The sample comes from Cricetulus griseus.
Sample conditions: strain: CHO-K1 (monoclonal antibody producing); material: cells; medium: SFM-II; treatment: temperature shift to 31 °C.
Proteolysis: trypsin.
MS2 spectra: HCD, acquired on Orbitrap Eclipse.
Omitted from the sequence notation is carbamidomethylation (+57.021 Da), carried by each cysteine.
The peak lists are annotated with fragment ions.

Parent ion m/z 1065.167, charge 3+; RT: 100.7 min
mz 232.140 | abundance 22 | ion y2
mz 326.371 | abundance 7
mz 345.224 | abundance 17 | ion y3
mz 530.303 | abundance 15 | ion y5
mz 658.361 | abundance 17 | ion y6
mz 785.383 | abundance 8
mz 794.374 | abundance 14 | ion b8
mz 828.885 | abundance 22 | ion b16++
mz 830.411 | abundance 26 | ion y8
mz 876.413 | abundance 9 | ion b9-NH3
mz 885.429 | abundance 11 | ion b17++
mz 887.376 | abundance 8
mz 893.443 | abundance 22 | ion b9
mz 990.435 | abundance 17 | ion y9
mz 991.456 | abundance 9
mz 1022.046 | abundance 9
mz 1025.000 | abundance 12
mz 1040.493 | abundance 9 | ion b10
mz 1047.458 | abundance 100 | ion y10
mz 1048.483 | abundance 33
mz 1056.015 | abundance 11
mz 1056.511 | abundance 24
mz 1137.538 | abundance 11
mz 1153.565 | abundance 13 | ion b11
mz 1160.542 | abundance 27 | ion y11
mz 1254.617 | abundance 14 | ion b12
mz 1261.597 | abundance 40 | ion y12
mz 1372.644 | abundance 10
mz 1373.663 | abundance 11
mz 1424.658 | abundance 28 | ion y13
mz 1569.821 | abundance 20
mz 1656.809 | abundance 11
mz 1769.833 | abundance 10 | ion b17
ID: VASGNDHLVM[+15.9949]LTTEGDLYTLGCGDQGQLGR - 99%
Mods: oxidation on M10
Molecular formula: C132H213N39O49S2
Matched intensity: 71%
Bond coverage: 16 of 29
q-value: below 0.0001
Protein's organism: Cricetulus griseus
Measured neutral mass: 3192.479 Da